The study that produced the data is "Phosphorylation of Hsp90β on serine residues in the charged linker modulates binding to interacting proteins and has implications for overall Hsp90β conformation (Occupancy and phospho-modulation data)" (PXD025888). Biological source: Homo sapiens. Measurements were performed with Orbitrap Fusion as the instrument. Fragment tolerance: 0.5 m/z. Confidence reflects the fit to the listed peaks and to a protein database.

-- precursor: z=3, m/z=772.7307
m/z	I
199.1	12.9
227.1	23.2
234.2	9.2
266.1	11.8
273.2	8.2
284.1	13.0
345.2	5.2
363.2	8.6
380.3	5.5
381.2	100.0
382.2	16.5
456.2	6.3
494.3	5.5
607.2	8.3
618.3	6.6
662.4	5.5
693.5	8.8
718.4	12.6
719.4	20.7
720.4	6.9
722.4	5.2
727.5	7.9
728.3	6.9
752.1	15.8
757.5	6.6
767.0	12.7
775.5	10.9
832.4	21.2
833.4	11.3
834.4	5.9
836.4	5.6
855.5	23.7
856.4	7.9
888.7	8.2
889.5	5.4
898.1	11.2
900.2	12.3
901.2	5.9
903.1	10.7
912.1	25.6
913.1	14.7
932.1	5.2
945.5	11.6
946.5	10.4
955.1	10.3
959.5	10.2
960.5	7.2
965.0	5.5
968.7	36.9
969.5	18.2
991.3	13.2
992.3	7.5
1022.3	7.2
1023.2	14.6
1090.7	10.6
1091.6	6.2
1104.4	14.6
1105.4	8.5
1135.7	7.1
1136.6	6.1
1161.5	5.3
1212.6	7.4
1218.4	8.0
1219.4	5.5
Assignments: 266.1: y2-H2O, 273.2: b2, 284.1: y2, 363.2: y3-H2O, 381.2: y3, 382.2: y3 isotope, 494.3: y4, 607.2: y5 or y11 2+, 618.3: b5, 767.0: prec-H2O 3+, 855.5: b15 2+, 903.1: b16-H2O 2+, 912.1: b16 2+, 959.5: b17-H2O 2+, 965.0: y17 2+, 968.7: b17 2+, 991.3: b8, 992.3: b8 isotope, 1022.3: y18 2+, 1090.7: y19 2+, 1104.4: b9, 1105.4: b9 isotope, 1161.5: b10, 1212.6: y11, 1218.4: b11, 1219.4: b11 isotope
Sequences that fit:
* K(+8.01)K(+8.01)DDDDEEIGGPK(+8.01)EELIPEK(+8.01), probability 99%
PTMs: a heavy SILAC label on K1, a heavy SILAC label on K2, a heavy SILAC label on K13 and a heavy SILAC label on K20 | Formula: C73[13C]24H158N16[15N]8O39 | Share of listed intensity explained: 51% | Cleavages seen: 12 of 19 | Protein match: N-alpha-acetyltransferase 15, NatA auxiliary subunit (NAA15, Q9BXJ9)